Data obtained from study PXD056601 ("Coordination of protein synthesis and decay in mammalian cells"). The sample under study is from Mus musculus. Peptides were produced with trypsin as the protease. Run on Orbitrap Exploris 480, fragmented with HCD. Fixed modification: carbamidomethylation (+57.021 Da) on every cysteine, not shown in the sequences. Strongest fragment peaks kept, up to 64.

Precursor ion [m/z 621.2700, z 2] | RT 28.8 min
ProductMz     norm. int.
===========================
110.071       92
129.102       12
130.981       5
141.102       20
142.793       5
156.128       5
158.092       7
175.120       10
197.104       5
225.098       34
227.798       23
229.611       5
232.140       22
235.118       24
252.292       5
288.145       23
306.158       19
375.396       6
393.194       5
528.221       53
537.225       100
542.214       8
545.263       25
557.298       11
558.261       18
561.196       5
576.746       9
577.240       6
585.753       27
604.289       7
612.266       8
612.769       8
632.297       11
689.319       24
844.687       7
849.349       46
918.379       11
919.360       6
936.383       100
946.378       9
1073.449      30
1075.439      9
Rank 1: APHSCGSPSEGR - 99%
Modified residues: only the fixed ones; Elemental formula: C48H76N18O19S; Calculated mass: 1240.5255 Da; Precursor error: -0.0 ppm; Share of listed intensity explained: 84%; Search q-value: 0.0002; From protein: Tensin-2 (Tns2, Q8CGB6); Position in protein: 805-816; Species: Mus musculus; Measured neutral mass: 1240.525 Da
Annotated peaks: [(110.07, "imm(H)"), (141.10, "a2"), (158.09, "y1-NH3"), (175.12, "y1"), (197.10, "internal HS-CO"), (225.10, "internal HS"), (232.14, "y2"), (235.12, "internal PH"), (288.15, "b3-H2O"), (306.16, "b3"), (393.19, "b4"), (528.22, "y10-H2O 2+"), (537.23, "y10 2+"), (545.26, "y5"), (576.75, "y11-H2O 2+"), (577.24, "y11-NH3 2+"), (585.75, "y11 2+"), (612.27, "precursor-H2O 2+"), (612.77, "precursor-NH3 2+"), (632.30, "y6"), (689.32, "y7"), (849.35, "y8"), (918.38, "y9-H2O"), (919.36, "y9-NH3"), (936.38, "y9"), (1073.45, "y10")]